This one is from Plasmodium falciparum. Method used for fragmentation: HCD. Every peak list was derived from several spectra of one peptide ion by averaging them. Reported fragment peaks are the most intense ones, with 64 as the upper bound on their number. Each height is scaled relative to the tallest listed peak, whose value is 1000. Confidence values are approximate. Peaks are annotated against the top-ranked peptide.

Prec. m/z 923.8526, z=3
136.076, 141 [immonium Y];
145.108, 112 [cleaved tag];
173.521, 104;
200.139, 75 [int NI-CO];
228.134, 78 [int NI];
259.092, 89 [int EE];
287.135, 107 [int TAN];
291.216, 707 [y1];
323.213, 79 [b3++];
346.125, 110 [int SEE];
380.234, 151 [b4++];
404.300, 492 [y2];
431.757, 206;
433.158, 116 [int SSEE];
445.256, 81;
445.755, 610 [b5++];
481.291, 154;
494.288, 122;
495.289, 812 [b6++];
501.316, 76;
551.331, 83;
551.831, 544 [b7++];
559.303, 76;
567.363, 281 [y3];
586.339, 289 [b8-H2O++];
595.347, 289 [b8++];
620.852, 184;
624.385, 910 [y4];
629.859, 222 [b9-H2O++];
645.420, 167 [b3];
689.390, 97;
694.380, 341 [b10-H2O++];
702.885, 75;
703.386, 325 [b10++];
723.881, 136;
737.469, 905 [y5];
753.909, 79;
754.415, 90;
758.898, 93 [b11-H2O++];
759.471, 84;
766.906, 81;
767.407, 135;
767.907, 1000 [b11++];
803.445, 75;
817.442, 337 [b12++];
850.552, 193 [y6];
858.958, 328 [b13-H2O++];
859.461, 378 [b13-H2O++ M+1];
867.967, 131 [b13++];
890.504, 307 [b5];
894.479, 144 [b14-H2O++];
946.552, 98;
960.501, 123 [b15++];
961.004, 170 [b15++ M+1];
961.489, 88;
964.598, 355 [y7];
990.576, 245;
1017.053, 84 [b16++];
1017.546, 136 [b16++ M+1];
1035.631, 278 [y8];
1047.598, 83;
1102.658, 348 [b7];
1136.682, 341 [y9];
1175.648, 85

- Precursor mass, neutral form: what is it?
  In daltons, 2768.536, from (m/z − 1.00728) × 3.

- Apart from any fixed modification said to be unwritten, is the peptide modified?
  Modified: yes (an iTRAQ 4-plex tag on the N-terminus, an iTRAQ 4-plex tag on K2 and an iTRAQ 4-plex tag on K21).

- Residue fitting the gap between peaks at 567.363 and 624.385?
  They sit 57.022 apart, and that matches glycine (G) (residue mass 57.021).

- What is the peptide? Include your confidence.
  1. (itraq4)-LK(itraq4)DNMVISSEEVTANILGYIK(itraq4) | 99%

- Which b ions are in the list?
  b3, b4, b5, b6, b7, b8, b10, b11, b12, b13, b15 and b16.

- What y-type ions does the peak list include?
  y1, y2, y3, y4, y5, y6, y7, y8 and y9.